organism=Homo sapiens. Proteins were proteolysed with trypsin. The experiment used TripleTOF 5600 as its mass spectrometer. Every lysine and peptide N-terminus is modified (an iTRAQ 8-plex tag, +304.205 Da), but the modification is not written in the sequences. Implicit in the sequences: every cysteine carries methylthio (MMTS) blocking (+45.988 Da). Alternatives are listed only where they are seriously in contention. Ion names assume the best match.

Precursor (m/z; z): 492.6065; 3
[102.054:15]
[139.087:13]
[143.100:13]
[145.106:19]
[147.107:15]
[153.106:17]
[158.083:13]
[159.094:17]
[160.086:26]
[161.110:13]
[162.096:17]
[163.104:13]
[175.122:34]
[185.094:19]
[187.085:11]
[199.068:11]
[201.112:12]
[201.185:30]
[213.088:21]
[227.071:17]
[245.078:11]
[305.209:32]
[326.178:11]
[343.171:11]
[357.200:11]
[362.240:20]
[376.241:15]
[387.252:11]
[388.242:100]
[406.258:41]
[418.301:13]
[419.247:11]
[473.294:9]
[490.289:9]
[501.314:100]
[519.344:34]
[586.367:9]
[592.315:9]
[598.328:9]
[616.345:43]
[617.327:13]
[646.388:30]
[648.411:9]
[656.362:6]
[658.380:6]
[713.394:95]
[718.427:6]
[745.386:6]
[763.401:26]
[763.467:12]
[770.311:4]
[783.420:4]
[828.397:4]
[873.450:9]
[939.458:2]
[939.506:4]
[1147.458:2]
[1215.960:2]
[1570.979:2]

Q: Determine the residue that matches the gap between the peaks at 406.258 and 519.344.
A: They sit 113.086 apart, and that matches leucine or isoleucine (L/I) (residue mass 113.084).

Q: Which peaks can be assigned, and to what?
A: {"y1+": 175.122, "y4+": 501.314, "y5+": 616.345, "y6+": 713.394, "y6++": 357.200, "b1+": 406.258, "b2+": 519.344, "b4+": 763.401, "y5-H2O+": 598.328, "y8-H2O+": 939.458, "immonium E": 102.054}

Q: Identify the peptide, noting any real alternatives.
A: TLEDPDLNVR [99%]

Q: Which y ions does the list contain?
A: y1, y4, y5 and y6.

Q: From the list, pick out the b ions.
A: b1, b2 and b4.

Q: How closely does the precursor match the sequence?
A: Computed m/z 492.6051, giving +2.9 ppm error.

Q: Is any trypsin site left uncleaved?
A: None.